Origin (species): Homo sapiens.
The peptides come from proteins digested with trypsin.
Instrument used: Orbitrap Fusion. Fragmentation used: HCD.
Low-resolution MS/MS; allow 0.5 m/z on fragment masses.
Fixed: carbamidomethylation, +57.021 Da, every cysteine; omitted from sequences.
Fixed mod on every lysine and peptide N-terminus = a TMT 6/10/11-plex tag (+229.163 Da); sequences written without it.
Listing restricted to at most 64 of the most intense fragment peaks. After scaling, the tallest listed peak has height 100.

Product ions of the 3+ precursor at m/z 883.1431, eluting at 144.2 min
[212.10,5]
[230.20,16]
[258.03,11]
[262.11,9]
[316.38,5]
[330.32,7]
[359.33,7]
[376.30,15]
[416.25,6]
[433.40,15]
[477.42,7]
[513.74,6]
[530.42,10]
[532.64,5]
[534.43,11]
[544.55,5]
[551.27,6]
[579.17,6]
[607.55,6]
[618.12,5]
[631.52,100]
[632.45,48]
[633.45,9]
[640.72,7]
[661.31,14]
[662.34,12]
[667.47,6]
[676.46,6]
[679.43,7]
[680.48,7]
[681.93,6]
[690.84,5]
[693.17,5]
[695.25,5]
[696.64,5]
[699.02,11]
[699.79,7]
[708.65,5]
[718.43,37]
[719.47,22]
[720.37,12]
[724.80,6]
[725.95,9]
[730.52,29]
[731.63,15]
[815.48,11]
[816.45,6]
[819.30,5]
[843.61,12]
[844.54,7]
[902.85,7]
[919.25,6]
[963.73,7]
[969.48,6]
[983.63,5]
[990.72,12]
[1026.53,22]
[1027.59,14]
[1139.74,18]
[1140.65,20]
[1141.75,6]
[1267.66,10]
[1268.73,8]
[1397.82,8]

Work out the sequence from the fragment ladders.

Precursor m/z 883.1431, charge 3+, neutral mass 2646.407 Da.

With water plus a proton (19.018) as the starting point, the y ladder from the C-terminus reads:
y1 376.30: +357.28 = K(+229.16)
y2 433.40: +57.10 = G
y3 534.43: +101.03 = T
y4 631.52: +97.09 = P
y5 730.52: +99.00 = V
y6 843.61: +113.09 = L/I
y7 990.72: +147.11 = F
Going from the last y ion to the whole peptide (MH+): 1656.69 = an unresolved gap

We read the b series from the N-terminus, starting from a proton (1.007):
b2 530.42: +529.41 = a gap, perhaps H + Y, or N + W, after taking off the terminal +229.16
b3 661.31: +130.89 = M
b4 718.43: +57.12 = G
b5 815.48: +97.05 = P
b7 969.48: +154.00 = a gap, perhaps G + P
b8 1026.53: +57.05 = G
b9 1139.74: +113.21 = L/I
b10 1267.66: +127.92 = Q

Joining the ladders at b 1267.66 and y 990.72: 390.04 = an unresolved gap

Reading, N- to C-terminus: [gap 529.41]MGP[gap 154.00]GLQ[gap 390.04]FLVPTGK (unresolved stretches are given as masses). Each L may be isoleucine.

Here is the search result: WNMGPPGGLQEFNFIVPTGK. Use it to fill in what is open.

529.41 Da is (+229.16)-WN, whose residues add up to 529.285.
154.00 Da is PG, whose residues add up to 154.074.
390.04 Da is EFN, whose residues add up to 390.154.
The whole peptide comes to 2646.403 Da, against 2646.407 measured.

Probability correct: 99%
Matched peaks: 316.38 -> y4++; 359.33 -> y1-NH3; 376.30 -> y1; 433.40 -> y2; 530.42 -> b2; 534.43 -> y3; 631.52 -> y4; 632.45 -> y4 M+1; 661.31 -> b3; 681.93 -> y10-H2O++; 699.02 -> b11++; 718.43 -> b4; 719.47 -> b4 M+1; 730.52 -> y5; 731.63 -> y5 M+1; 815.48 -> b5; 816.45 -> b5 M+1; 843.61 -> y6; 844.54 -> y6 M+1; 969.48 -> b7; 990.72 -> y7; 1026.53 -> b8; 1027.59 -> b8 M+1; 1139.74 -> b9; 1267.66 -> b10; 1268.73 -> b10 M+1